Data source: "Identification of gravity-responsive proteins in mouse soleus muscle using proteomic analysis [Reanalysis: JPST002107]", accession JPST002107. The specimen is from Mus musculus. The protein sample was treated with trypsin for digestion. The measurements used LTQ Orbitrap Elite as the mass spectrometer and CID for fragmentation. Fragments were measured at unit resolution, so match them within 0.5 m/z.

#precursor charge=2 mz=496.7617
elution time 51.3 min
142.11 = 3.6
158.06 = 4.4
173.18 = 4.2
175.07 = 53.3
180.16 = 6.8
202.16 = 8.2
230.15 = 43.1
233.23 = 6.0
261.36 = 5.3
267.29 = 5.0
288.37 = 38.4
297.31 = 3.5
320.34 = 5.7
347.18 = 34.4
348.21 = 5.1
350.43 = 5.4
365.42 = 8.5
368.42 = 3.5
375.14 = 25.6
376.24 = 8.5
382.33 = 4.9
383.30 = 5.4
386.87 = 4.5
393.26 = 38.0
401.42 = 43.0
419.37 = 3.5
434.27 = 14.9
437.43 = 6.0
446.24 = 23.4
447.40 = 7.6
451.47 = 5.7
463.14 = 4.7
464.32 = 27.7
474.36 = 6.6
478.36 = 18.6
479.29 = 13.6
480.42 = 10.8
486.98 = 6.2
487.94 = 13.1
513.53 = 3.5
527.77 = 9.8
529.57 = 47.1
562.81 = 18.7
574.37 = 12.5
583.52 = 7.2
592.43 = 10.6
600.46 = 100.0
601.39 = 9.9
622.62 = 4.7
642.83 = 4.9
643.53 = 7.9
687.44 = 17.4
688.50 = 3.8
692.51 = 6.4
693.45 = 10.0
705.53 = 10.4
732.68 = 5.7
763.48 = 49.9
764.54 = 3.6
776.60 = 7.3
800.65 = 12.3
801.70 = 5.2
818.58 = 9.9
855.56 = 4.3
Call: D[Carbamidomethyl]GYAQILR
Confidence: 0.45
Close rivals: [Carbamidomethyl]-DGYAQILR, 0.40
The doubt is over which residue is modified.
Protein: Aconitate hydratase, mitochondrial (Aco2, Q99KI0) | Location: 430-437 | Measured neutral mass: 991.509 Da
Peaks accounted for (top candidate):
175.07: y1
202.16: a2
230.15: b2
288.37: y2
365.42: a3
375.14: b3-H2O
376.24: b3-H2O+i
393.26: b3
401.42: y3
446.24: b4-H2O
447.40: b4-H2O+i
464.32: b4
487.94: parent-H2O^2
529.57: y4
574.37: b5-H2O
583.52: y5-NH3
592.43: b5
600.46: y5
601.39: y5+i
687.44: b6-H2O
705.53: b6
763.48: y6
764.54: y6+i
800.65: b7-H2O
801.70: b7-H2O+i
818.58: b7